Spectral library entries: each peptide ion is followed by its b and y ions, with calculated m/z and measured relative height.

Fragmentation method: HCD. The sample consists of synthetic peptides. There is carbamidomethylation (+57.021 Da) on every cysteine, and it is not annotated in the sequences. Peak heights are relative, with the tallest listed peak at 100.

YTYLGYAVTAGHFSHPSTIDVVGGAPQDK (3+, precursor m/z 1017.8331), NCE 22
[147.113, 30] <y1>
[265.118, 27] <b2>
[428.182, 47] <b3>
[487.251, 40] <y4>
[541.266, 39] <b4>
[598.287, 17] <b5>
[672.331, 36] <y7>
[692.359, 36] <y14^2>
[761.350, 31] <b6>
[771.400, 26] <y8>
[834.894, 30] <b15^2>
[870.468, 18] <y9>
[877.939, 17] <y17^2>
[931.456, 42] <b8>
[946.469, 20] <y18^2>
[974.979, 56] <y19^2>
[985.495, 29] <y10>
[1010.498, 63] <y20^2>
[1032.504, 17] <b9>
[1061.022, 74] <y21^2>
[1091.516, 30] <b20^2>
[1103.541, 20] <b10>
[1110.556, 56] <y22^2>
[1146.074, 68] <y23^2>
[1227.606, 46] <y24^2>
[1247.605, 18] <b24^2>
[1256.117, 100] <y25^2>
[1383.711, 26] <y14>
[1394.190, 18] <y27^2>

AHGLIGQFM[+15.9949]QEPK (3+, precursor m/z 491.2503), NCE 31
[147.113, 19] <y1>
[187.108, 7] <y3^2>
[209.103, 45] <b2>
[244.166, 100] <y2>
[266.125, 48] <b3>
[324.655, 6] <y5^2>
[373.208, 5] <y3>
[379.209, 85] <b4>
[398.189, 17] <y6^2>
[412.724, 4] <b8^2>
[492.293, 69] <b5>
[501.267, 30] <y4>
[549.314, 39] <b6>
[648.302, 58] <y5>
[677.373, 58] <b7>
[795.371, 58] <y6>
[824.441, 12] <b8>
[971.477, 4] <b9>
[980.451, 3] <y8>

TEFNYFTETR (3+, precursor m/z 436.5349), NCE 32
[175.119, 50] <y1>
[231.098, 66] <b2>
[276.167, 35] <y2>
[378.166, 18] <b3>
[405.209, 34] <y3>
[492.209, 23] <b4>
[506.257, 100] <y4>
[653.325, 20] <y5>
[655.272, 29] <b5>
[816.389, 7] <y6>

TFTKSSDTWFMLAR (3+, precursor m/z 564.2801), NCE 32
[175.119, 17] <y1>
[245.644, 1] <y4^2>
[246.156, 11] <y2>
[249.123, 11] <b2>
[319.178, 4] <y5^2>
[350.171, 2] <b3>
[359.240, 40] <y3>
[434.706, 1] <b8^2>
[478.266, 3] <b4>
[490.281, 81] <y4>
[520.255, 1] <y8^2>
[565.298, 4] <b5>
[637.349, 100] <y5>
[652.330, 2] <b6>
[721.858, 6] <y12^2>
[767.357, 10] <b7>
[823.428, 13] <y6>
[868.405, 17] <b8>
[1039.503, 2] <y8>
[1054.484, 9] <b9>
[1126.535, 2] <y9>
[1213.567, 5] <y10>

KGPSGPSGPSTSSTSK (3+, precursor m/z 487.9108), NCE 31
[147.113, 4] <y1>
[186.124, 2] <b2>
[214.119, 2] <b5^2>
[234.145, 7] <y2>
[262.645, 2] <b6^2>
[305.656, 3] <y6^2>
[306.161, 4] <b7^2>
[335.193, 4] <y3>
[370.208, 4] <b4>
[383.198, 3] <b9^2>
[397.698, 60] <y8^2>
[422.225, 11] <y4>
[426.209, 7] <y9^2>
[426.714, 5] <b10^2>
[427.230, 33] <b5>
[509.257, 29] <y5>
[518.251, 5] <y11^2>
[546.762, 2] <y12^2>
[610.304, 33] <y6>
[611.315, 30] <b7>
[667.315, 3] <y15^2>
[668.336, 100] <b8>
[697.336, 56] <y7>
[794.389, 17] <y8>
[851.411, 7] <y9>
[852.421, 6] <b10>
[938.443, 6] <y10>